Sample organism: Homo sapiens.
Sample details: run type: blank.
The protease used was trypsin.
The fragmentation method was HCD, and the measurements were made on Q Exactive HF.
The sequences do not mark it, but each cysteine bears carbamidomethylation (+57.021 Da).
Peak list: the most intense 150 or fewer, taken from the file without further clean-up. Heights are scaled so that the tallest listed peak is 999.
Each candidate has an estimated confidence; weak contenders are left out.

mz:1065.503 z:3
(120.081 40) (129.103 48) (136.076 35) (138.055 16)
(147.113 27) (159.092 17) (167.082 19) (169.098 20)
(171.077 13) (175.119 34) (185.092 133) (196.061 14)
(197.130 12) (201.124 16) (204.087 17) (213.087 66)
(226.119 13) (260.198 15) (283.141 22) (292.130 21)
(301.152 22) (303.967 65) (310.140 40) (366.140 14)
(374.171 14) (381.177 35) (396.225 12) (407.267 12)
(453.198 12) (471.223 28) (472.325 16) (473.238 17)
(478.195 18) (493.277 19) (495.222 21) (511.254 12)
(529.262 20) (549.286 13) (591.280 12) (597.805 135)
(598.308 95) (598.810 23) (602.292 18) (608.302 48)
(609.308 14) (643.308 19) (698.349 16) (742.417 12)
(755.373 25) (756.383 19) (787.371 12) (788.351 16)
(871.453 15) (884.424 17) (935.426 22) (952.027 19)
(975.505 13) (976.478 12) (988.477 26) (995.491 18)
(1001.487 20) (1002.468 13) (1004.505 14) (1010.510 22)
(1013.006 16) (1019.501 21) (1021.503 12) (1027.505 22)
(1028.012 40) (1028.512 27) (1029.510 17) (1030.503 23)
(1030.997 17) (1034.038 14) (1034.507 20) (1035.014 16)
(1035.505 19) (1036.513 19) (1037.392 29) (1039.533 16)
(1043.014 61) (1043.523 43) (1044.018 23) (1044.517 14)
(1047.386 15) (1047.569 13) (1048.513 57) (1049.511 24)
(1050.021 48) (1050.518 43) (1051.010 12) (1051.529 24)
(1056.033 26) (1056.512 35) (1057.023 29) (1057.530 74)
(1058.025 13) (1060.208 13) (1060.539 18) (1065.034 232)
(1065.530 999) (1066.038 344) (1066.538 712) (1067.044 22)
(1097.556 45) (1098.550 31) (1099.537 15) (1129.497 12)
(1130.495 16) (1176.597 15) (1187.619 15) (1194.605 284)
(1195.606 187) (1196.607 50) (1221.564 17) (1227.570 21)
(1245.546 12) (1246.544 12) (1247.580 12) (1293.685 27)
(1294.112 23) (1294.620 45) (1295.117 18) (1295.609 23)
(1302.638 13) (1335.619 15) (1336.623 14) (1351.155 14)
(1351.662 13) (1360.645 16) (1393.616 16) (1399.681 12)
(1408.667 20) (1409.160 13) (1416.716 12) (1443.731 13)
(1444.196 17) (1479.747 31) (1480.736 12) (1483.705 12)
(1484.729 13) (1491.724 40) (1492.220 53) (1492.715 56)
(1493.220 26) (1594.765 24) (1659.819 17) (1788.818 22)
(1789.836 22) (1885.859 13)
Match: DPPANLFEDMDLNKDGEVPPEEFSTFIK (high, 99%)
Molecular formula: C143H212N32O49S; Calculated mass: 3193.4802 Da; Intensity explained: 32%; Bond coverage: 19 of 27; Protein: Peptidyl-prolyl cis-trans isomerase FKBP10 (FKBP10, Q96AY3); Position in protein: 500-527; Order not fixed by the main ion series: D1-P2, D9-M10, L12-K14, G16-E17, P20-E21, F23-T25
Ion assignments: 120.081 (F immonium); 129.103 (y1-H2O); 147.113 (y1); 169.098 (internal-PA); 185.092 (a2); 197.130 (internal-VP); 213.087 (b2); 260.198 (y2); 283.141 (internal-PAN); 292.130 (b3-H2O); 301.152 (internal-KDG); 310.140 (b3); 381.177 (b4); 396.225 (internal-PANL); 407.267 (y3); 453.198 (internal-PPEE); 478.195 (b5-NH3); 493.277 (internal-PPANL); 495.222 (b5); 549.286 (y9²⁺); 591.280 (b6-NH3); 597.805 (y10²⁺); 598.308 (y10²⁺ isotope); 598.810 (y10²⁺ 2nd isotope); 608.302 (b6); 609.308 (b6 isotope); 742.417 (y6); 755.373 (b7); 756.383 (b7 isotope); 871.453 (y7); 884.424 (b8); 975.505 (y17²⁺); 1097.556 (y9); 1098.550 (y9 isotope); 1130.495 (b10); 1176.597 (y10-H2O); 1194.605 (y10); 1195.606 (y10 isotope); 1196.607 (y10 2nd isotope); 1293.685 (y11); 1294.112 (y22²⁺); 1294.620 (y22²⁺ isotope); 1295.117 (y22²⁺ 2nd isotope); 1295.609 (y22²⁺ 3rd isotope); 1479.747 (y13); 1491.724 (y26²⁺); 1492.220 (y26²⁺ isotope); 1492.715 (y26²⁺ 2nd isotope); 1493.220 (y26²⁺ 3rd isotope); 1594.765 (y14)